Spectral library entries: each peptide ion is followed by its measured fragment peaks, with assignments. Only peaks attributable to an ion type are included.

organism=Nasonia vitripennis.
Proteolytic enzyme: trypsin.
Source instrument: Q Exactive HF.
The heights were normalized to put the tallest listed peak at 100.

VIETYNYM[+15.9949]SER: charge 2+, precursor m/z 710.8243
-----
104.053	40 Imm-M
136.075	41 Imm-Y
175.118	18 y1
185.165	100 a2
213.160	40 b2
342.199	6 b3
391.190	8 y3
701.297	10 y5
701.816	7 precursor-H2O(2+)
751.334	8 y6-CH4SO
815.334	20 y6
914.402	7 y7-CH4SO
978.390	11 y7
1015.442	23 y8-CH4SO
1079.439	26 y8
1144.492	38 y9-CH4SO
1190.485	7 y9-H2O
1208.495	38 y9
-----
Confidence: 0.99

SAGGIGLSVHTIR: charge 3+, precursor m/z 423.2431
-----
110.071	7 Imm-H
131.081	100 a2
159.076	41 b2
175.118	18 y1
188.103	9 a3
216.098	11 b3
228.134	8 int. GGI
285.156	12 int. GGIG
288.203	5 y2
356.706	7 y6(2+)
389.248	10 y3
441.759	23 y8(2+)
526.308	22 y4
555.322	11 y11(2+)
625.379	11 y5
712.408	39 y6
825.492	10 y7
882.514	31 y8
-----
Confidence: 0.99

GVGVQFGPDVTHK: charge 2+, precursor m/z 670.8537
-----
101.071	11 Imm-Q
110.071	17 Imm-H
120.081	43 Imm-F
129.102	100 a2
130.086	11 y1-NH3
147.113	25 y1
157.097	17 b2
201.123	5 int. VT
214.118	22 b3
228.134	5 int. VQ
239.113	4 int. TH
266.161	6 y2-H2O
284.170	13 y2
285.156	9 int. GVQ
285.192	20 a4
313.187	9 b4
385.219	14 y3
484.289	7 y4
505.757	7 y9-H2O(2+)
506.250	15 y9-NH3(2+)
662.342	11 precursor-NH3(2+)
696.365	12 y6
753.388	29 y7
883.423	6 y8-NH3
900.456	32 y8
1010.505	7 y9-H2O
1011.491	24 y9-NH3
1028.516	10 y9
-----
Confidence: 0.99